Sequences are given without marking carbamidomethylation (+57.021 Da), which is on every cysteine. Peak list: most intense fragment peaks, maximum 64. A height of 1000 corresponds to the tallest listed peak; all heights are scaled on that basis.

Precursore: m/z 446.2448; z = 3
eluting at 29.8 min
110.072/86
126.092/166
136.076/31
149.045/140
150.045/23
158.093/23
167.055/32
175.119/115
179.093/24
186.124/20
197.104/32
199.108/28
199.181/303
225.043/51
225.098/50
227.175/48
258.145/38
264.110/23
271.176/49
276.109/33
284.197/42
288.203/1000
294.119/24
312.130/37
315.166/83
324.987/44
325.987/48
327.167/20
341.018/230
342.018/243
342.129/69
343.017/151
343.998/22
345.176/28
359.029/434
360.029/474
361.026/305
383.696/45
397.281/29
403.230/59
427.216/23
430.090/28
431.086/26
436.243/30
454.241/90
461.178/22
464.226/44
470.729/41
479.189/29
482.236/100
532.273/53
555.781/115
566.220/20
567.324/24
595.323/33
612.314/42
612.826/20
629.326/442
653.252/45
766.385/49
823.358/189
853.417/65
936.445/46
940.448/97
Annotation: imm(H) (110.07), imm(K(ac)-NH3) (126.09), y1-NH3 (158.09), y1 (175.12), int(SH-CO) (197.10), a2 (199.18), int(SH) (225.10), b2 (227.18), int(K[+42.0106]S) (258.15), y2-NH3 (271.18), int(LK[+42.0106]) (284.20), y2 (288.20), int(SSH-H2O) (294.12), int(SSH) (312.13), y5++ (315.17), int(K[+42.0106]SS-H2O) (327.17), int(PED) (342.13), int(K[+42.0106]SS) (345.18), y6++ (383.70), b3 (397.28), y3 (403.23), y7++ (427.22), y8++ (470.73), int(HPED) (479.19), int(K[+42.0106]SSH) (482.24), y4 (532.27), y9++ (555.78), y5 (629.33), y6 (766.39), y7 (853.42), y8 (940.45)
Leading candidate: LLK[+42.0106]SSHPEDLR 75%; [+42.0106]-LLKSSHPEDLR 20%
Too few site-determining ions to place the modification firmly.
Source protein: ADP-ribosylation factor-binding protein GGA1 (GGA1, Q9UJY5)
Position in protein: 181-191
Protein's organism: Homo sapiens
Neutral mass: 1335.713 Da

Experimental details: The sample under study is from Homo sapiens. Proteolysis: trypsin. Fragmented by HCD.